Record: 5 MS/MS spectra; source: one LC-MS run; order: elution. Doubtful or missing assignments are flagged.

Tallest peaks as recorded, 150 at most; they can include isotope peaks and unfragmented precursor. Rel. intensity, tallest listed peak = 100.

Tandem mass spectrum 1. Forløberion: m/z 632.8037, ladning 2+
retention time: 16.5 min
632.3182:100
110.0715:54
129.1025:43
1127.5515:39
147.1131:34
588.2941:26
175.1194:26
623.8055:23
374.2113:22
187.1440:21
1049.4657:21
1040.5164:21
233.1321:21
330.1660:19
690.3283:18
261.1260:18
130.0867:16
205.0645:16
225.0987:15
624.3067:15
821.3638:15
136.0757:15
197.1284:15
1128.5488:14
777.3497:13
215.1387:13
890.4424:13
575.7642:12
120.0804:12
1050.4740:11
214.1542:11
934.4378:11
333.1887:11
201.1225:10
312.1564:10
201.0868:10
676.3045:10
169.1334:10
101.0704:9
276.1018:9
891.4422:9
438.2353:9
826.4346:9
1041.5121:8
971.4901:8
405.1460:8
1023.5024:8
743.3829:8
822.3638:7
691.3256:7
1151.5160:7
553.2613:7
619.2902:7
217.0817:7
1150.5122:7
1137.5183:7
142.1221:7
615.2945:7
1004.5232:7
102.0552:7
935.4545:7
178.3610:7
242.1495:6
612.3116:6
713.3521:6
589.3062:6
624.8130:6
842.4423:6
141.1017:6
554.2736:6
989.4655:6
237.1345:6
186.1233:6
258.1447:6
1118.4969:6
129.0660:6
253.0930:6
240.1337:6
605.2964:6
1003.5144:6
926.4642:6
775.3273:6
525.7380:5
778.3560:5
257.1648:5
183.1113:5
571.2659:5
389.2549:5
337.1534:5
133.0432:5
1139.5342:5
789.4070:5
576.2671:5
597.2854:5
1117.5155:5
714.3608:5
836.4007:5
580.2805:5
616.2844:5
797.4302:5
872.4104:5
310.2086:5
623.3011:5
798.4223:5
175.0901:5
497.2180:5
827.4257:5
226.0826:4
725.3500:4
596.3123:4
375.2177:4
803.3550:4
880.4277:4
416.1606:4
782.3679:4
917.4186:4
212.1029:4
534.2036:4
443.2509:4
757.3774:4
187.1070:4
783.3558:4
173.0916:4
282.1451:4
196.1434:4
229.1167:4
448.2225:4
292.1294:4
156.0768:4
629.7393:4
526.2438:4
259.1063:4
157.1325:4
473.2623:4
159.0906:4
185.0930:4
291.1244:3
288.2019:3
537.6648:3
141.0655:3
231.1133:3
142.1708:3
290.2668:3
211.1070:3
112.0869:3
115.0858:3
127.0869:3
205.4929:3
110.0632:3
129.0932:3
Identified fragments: 101.07 (imm. Q), 110.07 (imm. H), 129.10 (y1-H2O), 130.09 (y1-NH3), 136.08 (imm. Y), 147.11 (y1), 187.14 (a2), 197.13 (b2-H2O), 215.14 (b2), 258.14 (y2-NH3), 312.16 (b3-H2O), 330.17 (b3), 337.15 (y5-NH3 2+), 438.24 (y3), 443.25 (b4), 497.22 (int. DLMH), 553.26 (y4), 575.76 (y9 2+), 576.27 (y9 2+ 13C), 623.30 (p-H2O 2+), 623.81 (p-H2O 2+ 13C), 624.31 (p-H2O 2+ 13C2), 624.81 (p-H2O 2+ 13C3), 690.33 (y5), 691.33 (y5 13C), 803.36 (y6-H2O), 821.36 (y6), 822.36 (y6 13C), 917.42 (y7-NH3), 934.44 (y7), 1049.47 (y8), 1050.47 (y8 13C), 1117.52 (b9), 1150.51 (y9), 1151.52 (y9 13C)
Best hit: LTDLMHDYQK isolated at M+1
Confidence: confident, 99%
Lower-ranked matches: none
Bonds covered: 8 of 9
From protein: Uncharacterized protein (VC_A0729, Q9KLL4)
Location: 60-69

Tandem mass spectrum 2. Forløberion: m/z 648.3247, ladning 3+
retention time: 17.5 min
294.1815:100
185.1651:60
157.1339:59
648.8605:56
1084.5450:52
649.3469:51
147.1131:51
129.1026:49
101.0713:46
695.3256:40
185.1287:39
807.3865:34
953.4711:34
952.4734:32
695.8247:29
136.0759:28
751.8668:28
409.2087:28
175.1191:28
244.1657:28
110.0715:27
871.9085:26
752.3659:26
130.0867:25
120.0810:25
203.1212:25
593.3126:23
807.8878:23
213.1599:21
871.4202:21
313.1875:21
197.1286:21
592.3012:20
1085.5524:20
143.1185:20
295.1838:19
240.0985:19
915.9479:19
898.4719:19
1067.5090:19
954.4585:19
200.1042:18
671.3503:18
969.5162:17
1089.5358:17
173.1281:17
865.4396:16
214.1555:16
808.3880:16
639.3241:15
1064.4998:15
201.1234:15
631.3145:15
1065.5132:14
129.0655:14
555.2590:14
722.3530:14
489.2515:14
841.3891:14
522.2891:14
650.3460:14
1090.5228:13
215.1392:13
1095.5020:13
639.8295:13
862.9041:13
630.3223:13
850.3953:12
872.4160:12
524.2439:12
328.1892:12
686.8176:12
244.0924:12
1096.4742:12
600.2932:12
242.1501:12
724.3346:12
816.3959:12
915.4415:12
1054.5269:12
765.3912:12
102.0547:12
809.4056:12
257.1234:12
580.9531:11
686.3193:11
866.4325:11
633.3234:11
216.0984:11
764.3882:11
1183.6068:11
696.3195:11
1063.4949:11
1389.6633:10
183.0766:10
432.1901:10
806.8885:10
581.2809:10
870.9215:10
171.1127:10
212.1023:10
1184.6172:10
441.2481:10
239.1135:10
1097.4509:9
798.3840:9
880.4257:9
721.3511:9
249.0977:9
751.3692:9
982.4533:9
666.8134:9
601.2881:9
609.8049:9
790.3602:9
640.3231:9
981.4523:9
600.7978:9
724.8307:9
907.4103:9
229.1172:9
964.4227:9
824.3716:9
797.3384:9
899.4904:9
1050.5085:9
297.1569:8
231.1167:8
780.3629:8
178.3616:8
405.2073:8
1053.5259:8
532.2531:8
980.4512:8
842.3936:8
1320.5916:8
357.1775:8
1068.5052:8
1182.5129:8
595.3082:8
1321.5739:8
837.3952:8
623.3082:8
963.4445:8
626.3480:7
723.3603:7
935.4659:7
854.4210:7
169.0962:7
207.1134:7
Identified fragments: 101.07 (imm. Q), 110.07 (imm. H), 120.08 (imm. F), 129.10 (y1-H2O), 130.09 (y1-NH3), 147.11 (y1), 157.13 (a2), 185.13 (b2), 294.18 (y2), 295.18 (y2 13C), 313.19 (b3), 357.18 (int. QLD), 409.21 (y3), 441.25 (b4), 522.29 (y4), 600.29 (y10-H2O 2+), 600.80 (y10-H2O 2+ 13C), 633.32 (y5-NH3), 666.81 (y11 2+), 686.32 (y12-H2O 2+), 686.82 (y12-NH3 2+), 695.33 (y12 2+), 695.82 (y12 2+ 13C), 751.87 (y13 2+), 752.37 (y13 2+ 13C), 764.39 (y6), 806.89 (y14-H2O 2+), 807.39 (y14-NH3 2+), 807.89 (y14-NH3 2+ 13C), 808.39 (y14-NH3 2+ 13C2), 816.40 (b15-H2O 2+), 865.44 (y7), 870.92 (y15-H2O 2+), 871.42 (y15-NH3 2+), 915.44 (y16 2+), 915.95 (y16 2+ 13C), 952.47 (y8), 953.47 (y8 13C), 1089.54 (y9)
Best hit: LAQQLGN(+0.98)QHSTNQLDFK
Confidence: likely, 75%
Lower-ranked matches: LAQQLGNQ(+0.98)HSTNQLDFK - unlikely, 15%
The fragments leave the site open.
From protein: Cyclic nucleotide-binding domain-containing protein (VC_0300, Q9KV57)
Location: 559-575

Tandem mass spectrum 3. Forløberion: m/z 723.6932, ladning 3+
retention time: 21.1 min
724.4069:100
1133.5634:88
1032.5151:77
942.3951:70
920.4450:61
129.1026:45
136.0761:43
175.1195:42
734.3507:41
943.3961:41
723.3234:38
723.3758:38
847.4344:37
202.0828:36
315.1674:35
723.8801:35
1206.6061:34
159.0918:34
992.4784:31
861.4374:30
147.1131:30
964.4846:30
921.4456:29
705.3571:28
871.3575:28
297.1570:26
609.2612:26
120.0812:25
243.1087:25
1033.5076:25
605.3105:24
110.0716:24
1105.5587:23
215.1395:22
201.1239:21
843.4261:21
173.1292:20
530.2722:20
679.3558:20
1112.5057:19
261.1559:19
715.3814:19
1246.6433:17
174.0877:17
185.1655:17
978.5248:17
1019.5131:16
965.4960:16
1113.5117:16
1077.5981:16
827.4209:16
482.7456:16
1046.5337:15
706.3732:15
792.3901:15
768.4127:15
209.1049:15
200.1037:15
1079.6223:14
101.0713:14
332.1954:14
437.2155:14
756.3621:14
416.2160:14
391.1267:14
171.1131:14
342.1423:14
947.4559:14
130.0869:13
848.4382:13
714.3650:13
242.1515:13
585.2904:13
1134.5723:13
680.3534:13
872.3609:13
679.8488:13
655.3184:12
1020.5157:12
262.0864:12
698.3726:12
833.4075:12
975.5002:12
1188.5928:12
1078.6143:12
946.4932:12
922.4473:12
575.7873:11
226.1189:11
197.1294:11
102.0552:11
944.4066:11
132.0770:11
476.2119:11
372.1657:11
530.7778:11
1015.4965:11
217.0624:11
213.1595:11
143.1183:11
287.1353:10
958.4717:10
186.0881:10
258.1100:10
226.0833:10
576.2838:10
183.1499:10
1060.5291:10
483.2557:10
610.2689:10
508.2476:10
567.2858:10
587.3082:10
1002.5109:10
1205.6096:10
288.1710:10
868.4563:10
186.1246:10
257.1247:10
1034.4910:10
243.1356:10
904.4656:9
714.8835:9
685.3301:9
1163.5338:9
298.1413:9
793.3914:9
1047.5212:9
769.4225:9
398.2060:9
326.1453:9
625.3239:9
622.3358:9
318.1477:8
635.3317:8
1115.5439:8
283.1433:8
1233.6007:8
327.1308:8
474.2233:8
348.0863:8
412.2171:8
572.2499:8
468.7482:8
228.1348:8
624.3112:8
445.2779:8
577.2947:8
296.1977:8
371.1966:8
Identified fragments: 101.07 (imm. Q), 110.07 (imm. H), 159.09 (imm. W), 175.12 (y1), 201.12 (a2), 482.75 (b8 2+), 575.79 (b9 2+), 576.28 (b9 2+ 13C), 577.29 (y5), 625.32 (b10 2+), 705.36 (y7), 827.42 (b7), 833.41 (y8), 920.45 (y9), 921.45 (y9 13C), 922.45 (y9 13C2), 947.46 (b8-NH3), 964.48 (b8), 965.50 (b8 13C), 1019.51 (y10), 1020.52 (y10 13C), 1205.61 (y11)
Best hit: LDLDRVN(+0.98)HWVSQGASLSDR
Confidence: likely, 75%
Lower-ranked matches: none

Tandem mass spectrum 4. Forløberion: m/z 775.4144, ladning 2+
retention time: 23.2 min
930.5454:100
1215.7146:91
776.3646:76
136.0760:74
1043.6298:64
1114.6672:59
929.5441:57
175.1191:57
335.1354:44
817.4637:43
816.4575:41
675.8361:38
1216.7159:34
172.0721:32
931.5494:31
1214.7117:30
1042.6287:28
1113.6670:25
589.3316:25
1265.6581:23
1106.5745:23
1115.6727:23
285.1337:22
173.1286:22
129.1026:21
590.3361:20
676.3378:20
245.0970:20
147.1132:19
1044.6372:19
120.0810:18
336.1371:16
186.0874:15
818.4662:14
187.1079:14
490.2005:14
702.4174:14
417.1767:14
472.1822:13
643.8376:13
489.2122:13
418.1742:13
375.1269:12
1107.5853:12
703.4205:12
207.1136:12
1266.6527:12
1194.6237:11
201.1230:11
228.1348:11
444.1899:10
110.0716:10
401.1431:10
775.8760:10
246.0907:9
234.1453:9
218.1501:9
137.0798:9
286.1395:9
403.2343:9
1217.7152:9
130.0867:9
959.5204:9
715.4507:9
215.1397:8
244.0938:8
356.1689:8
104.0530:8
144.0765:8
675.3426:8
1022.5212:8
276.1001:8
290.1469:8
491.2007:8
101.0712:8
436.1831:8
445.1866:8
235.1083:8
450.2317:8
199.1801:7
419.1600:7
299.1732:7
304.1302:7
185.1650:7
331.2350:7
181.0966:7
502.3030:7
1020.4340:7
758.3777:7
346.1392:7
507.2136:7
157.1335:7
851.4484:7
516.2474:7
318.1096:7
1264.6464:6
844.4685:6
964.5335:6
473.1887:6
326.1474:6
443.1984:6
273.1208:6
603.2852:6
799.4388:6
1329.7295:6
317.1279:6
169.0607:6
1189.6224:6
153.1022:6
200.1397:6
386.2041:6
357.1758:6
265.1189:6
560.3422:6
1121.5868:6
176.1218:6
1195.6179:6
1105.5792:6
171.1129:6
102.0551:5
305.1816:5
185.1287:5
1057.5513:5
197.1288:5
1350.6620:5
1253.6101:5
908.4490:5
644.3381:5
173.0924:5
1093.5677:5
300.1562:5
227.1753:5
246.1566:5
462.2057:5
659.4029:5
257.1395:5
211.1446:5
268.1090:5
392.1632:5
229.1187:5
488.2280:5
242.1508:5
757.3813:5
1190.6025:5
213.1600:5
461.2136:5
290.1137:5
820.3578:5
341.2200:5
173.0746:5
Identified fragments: 136.08 (imm. Y), 137.08 (imm. Y 13C), 144.08 (a2), 172.07 (b2), 173.07 (b2 13C), 175.12 (y1), 176.12 (y1 13C), 273.12 (y2-NH3), 290.15 (y2), 317.13 (b3-H2O), 318.11 (b3-NH3), 335.14 (b3), 336.14 (b3 13C), 341.22 (int. ILN), 386.20 (y3-NH3), 403.23 (y3), 418.17 (b4-H2O), 419.16 (b4-NH3), 436.18 (b4), 489.21 (b5-H2O), 502.30 (y4), 589.33 (y5), 590.34 (y5 13C), 603.29 (b6-NH3), 702.42 (y6), 703.42 (y6 13C), 799.44 (y7-NH3), 816.46 (y7), 817.46 (y7 13C), 818.47 (y7 13C2), 929.54 (y8), 930.55 (y8 13C), 931.55 (y8 13C2), 1042.63 (y9), 1043.63 (y9 13C), 1044.64 (y9 13C2), 1113.67 (y10), 1114.67 (y10 13C), 1115.67 (y10 13C2), 1214.71 (y11), 1215.71 (y11 13C), 1216.72 (y11 13C2), 1217.72 (y11 13C3)
Best hit: NGYTAILNISVLDR isolated at M+1
Confidence: likely, 80%
Lower-ranked matches: none

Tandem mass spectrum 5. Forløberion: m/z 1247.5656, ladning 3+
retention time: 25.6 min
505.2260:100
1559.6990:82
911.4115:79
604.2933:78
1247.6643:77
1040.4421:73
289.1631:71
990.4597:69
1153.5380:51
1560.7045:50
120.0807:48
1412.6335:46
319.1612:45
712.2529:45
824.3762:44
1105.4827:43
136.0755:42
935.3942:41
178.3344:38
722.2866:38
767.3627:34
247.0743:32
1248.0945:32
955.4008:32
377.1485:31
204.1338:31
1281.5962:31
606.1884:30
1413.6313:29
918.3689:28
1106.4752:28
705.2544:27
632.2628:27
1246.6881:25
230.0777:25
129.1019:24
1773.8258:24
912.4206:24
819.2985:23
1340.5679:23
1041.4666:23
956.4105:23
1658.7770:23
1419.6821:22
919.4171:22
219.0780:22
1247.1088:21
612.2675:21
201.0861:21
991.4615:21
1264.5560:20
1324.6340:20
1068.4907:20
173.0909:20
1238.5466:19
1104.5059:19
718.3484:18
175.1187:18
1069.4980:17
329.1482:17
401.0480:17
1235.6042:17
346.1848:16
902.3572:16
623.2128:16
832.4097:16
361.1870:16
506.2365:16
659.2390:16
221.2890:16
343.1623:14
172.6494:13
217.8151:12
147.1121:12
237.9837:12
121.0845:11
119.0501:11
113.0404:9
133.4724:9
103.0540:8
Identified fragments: 120.08 (imm. F), 121.08 (imm. F 13C), 136.08 (imm. Y), 173.09 (a2), 175.12 (y1), 201.09 (b2), 289.16 (y2), 343.16 (int. IND), 361.19 (int. GVGF), 604.29 (y5), 612.27 (b6-H2O), 718.35 (y6), 919.42 (y8), 990.46 (y9), 991.46 (y9 13C), 1104.51 (y10), 1412.63 (b13-NH3), 1413.63 (b13-NH3 13C), 1559.70 (b29-H2O 2+)
Best hit: AEINDSLYGVGFYEGEFTTNDQGKNASNNSLDNR isolated at M+1
Confidence: possible, 45%
Lower-ranked matches: AEINDSLYGVGFYEGEFTTNDQGKN(+0.98)ASNNSLDNR - unlikely, 10%
The 1 Da shift has two readings: isotope or deamidation.

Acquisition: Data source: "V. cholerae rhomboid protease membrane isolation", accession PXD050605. The analysed material came from Vibrio cholerae O1 biovar El Tor str. N16961. Sample details: strain: N16961; material: membrane fraction; fraction: gel band 10. The proteins were cleaved with trypsin. The measurements were made on Orbitrap Fusion Lumos.